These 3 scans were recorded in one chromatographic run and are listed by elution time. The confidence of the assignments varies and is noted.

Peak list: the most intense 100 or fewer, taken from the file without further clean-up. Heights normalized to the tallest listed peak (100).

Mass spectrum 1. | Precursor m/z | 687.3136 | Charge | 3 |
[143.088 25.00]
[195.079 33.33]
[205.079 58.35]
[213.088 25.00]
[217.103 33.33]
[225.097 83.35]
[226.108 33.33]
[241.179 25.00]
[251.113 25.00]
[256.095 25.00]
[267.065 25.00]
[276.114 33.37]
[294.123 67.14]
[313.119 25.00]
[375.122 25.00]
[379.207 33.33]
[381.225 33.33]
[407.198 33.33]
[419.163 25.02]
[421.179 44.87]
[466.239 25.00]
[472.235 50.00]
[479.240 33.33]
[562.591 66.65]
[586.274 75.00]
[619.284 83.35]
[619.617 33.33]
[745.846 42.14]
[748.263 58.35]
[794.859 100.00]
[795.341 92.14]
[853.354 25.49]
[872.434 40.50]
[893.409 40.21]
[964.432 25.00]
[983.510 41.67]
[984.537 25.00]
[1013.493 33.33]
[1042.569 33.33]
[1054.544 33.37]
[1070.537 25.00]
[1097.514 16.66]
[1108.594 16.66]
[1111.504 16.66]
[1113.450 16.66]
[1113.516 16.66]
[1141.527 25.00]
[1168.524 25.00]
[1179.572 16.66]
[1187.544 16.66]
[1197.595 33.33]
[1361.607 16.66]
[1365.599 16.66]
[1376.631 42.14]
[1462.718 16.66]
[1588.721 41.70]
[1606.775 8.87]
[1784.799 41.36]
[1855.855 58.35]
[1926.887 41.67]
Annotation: 205.079 = y2, 276.114 = y3, 472.235 = y5, 225.097 = b2, 748.263 = b7, 1168.524 = b11, 1376.631 = b13, 1588.721 = b15, 794.859 = b15 2+, 1784.799 = b17, 1855.855 = b18, 1926.887 = b19, 294.123 = b3-H3PO4, 407.198 = b4-H3PO4, 479.240 = b10-H3PO4 2+, 1070.537 = b11-H3PO4, 745.846 = b15-H3PO4 2+, 379.207 = int(GIHA), 421.179 = int(HAPD)
Best match: SHS[Phospho]IAGDLHGIHAPDPVAAD
Assignment confidence: fairly high
Competing matches: nothing close

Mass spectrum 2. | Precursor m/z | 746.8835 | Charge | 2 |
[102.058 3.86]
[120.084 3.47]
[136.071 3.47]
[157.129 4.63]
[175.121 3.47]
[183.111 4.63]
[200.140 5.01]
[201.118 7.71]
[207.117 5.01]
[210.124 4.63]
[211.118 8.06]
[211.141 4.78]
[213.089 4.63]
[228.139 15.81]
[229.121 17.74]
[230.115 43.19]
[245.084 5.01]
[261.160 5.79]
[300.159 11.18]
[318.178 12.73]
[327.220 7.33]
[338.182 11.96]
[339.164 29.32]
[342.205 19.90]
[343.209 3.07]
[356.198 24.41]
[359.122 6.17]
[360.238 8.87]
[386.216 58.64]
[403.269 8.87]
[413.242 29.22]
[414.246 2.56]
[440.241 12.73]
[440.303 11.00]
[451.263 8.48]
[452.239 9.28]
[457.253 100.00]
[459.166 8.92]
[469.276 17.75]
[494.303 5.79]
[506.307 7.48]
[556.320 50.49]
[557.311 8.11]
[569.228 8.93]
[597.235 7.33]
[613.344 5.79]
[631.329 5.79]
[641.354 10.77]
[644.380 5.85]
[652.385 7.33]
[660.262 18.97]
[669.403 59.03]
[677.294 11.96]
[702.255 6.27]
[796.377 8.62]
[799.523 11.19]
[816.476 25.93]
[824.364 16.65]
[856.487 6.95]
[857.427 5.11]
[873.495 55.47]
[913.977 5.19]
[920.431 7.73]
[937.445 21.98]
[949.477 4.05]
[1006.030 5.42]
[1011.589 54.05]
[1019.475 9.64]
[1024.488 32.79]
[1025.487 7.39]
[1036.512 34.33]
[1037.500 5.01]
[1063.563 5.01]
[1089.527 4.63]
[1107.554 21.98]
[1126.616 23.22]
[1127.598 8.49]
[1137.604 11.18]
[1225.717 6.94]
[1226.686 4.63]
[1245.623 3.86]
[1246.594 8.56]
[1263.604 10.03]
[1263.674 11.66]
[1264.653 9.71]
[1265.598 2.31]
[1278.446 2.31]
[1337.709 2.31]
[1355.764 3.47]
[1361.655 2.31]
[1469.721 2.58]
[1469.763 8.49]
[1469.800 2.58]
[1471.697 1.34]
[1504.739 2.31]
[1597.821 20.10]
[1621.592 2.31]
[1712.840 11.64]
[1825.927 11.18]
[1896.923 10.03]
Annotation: 230.115 = y2, 386.216 = y3, 457.253 = y4, 556.320 = y5, 669.403 = y6, 816.476 = y7, 873.495 = y8, 1024.488 = y9, 228.139 = b2, 356.198 = b3, 469.276 = b4, 677.294 = b6, 824.364 = b7, 937.445 = b8, 1036.512 = b9, 1107.554 = b10, 1263.674 = b11, 213.089 = y2-NH3, 652.385 = y6-NH3, 210.124 = b2-H2O, 338.182 = b3-H2O, 339.164 = b3-NH3, 451.263 = b4-H2O, 660.262 = b6-NH3, 920.431 = b8-NH3, 1019.475 = b9-NH3, 1089.527 = b10-H2O, 1245.623 = b11-H2O, 200.140 = a2, 261.160 = int(FL), 120.084 = Imm-F, 1025.487 = y9 isotope
Best match: QVQIC[Trioxidation]GFLVARPN
Assignment confidence: fairly high
Competing matches: nothing close

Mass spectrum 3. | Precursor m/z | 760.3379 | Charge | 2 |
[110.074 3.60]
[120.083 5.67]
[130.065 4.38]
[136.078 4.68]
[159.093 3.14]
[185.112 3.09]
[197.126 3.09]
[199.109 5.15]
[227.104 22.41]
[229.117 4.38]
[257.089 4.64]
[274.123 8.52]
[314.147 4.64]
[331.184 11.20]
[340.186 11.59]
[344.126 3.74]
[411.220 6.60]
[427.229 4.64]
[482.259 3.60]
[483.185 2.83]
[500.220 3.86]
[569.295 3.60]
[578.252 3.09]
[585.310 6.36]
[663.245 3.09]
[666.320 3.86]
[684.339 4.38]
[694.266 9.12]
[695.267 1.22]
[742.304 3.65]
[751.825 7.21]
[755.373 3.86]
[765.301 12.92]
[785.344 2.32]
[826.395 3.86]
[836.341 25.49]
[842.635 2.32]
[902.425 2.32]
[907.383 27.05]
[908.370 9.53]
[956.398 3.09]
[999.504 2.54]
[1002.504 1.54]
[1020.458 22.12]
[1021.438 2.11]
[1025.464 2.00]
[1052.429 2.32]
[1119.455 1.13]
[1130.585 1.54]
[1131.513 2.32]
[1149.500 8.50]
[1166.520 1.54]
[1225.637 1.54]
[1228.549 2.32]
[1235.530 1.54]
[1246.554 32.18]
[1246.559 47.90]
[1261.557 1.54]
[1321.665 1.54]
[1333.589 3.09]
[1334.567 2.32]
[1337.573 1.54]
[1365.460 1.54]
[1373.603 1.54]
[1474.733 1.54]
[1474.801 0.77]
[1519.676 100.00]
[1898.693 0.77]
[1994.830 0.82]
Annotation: no assignments
Best match: unassigned

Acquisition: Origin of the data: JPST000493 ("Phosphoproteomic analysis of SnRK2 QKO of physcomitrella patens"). The study looks for phosphoproteins that act downstream of SnRK2 protein kinases in abscisic acid (ABA) signalling in the moss Physcomitrella patens. Phosphoproteomes of a SnRK2 quadruple knockout mutant were measured by label-free LC-MS/MS, presumably alongside wild type. Sample conditions: organism: Physcomitrella patens. The digestion used trypsin. Which instrument? TripleTOF 5600.